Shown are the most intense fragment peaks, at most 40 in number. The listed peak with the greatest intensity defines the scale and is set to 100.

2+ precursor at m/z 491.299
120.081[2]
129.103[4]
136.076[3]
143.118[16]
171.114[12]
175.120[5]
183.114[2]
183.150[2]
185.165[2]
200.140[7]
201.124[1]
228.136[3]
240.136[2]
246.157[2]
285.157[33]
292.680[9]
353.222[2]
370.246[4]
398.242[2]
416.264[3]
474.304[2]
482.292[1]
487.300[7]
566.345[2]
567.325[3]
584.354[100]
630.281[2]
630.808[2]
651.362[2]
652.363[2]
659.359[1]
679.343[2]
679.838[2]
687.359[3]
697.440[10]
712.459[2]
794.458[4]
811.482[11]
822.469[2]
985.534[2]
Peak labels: 143.118 -> a2; 171.114 -> b2; 175.120 -> y1; 200.140 -> LN-CO internal; 228.136 -> LN internal; 246.157 -> y2; 285.157 -> b3; 292.680 -> y6(2+); 370.246 -> a4; 398.242 -> b4; 416.264 -> y4; 482.292 -> precursor-H2O(2+); 487.300 -> y5; 567.325 -> y6-NH3; 584.354 -> y6; 697.440 -> y7; 794.458 -> y8-NH3; 811.482 -> y8
Peptide: GLNLPAGLAR
How sure: 0.99
Calculated mass: 980.5767 Da | Explained intensity: 83% | Cleavages seen: 7 of 9 | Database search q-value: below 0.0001 | Source protein: PDZ domain protein (DVU_3254, Q726B1) | Location: 175-184 | Species: Nitratidesulfovibrio vulgaris | Residues the ladder does not order: G1-L2, G7-L8

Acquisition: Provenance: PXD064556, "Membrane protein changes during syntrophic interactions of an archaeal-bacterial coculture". Organisms in this study: Nitratidesulfovibrio vulgaris str. Hildenborough and Methanococcus maripaludis S2. Sample details: material: whole cells; medium: CCMA medium, anaerobic, 37 °C; time: stationary phase. Protease: trypsin. Spectra were acquired by HCD fragmentation; the instrument was Orbitrap Exploris 480.